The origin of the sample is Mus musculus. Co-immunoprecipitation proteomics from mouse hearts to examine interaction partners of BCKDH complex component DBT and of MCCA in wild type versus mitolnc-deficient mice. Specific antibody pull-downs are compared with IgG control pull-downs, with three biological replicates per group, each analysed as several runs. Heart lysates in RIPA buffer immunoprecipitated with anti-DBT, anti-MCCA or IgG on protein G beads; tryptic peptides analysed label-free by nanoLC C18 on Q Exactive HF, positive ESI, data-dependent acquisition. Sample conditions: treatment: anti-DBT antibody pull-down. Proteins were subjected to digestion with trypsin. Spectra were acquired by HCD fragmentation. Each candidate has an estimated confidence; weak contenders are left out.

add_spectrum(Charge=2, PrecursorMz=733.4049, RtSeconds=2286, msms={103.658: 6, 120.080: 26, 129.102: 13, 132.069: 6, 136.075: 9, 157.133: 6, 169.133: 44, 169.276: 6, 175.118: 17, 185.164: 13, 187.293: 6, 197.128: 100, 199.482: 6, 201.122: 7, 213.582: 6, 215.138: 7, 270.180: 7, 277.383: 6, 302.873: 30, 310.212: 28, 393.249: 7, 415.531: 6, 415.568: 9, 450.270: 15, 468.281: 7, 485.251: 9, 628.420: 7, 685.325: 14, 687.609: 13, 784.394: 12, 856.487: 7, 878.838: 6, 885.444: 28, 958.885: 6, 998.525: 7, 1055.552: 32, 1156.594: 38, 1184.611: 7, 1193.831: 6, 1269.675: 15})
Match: (+26.02)-VALTGLTVAEYFR [fairly confident]
Mods: an acetaldehyde adduct on the N-terminus | Calculated mass: 1464.7977 Da | Share of listed intensity explained: 71% | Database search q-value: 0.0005 | Order taken from the database: V1-A2, A9-E10, Y11-F12
Identified fragments: 120.08 [Imm-F]; 136.08 [Imm-Y]; 169.13 [a2]; 175.12 [y1]; 197.13 [b2]; 201.12 [internal-TV]; 215.14 [internal-LT]; 310.21 [b3]; 393.25 [b4-18]; 450.27 [b5-18]; 468.28 [b5]; 485.25 [y3]; 685.33 [y5]; 784.39 [y6]; 885.44 [y7]; 998.53 [y8]; 1055.55 [y9]; 1156.59 [y10]; 1269.68 [y11]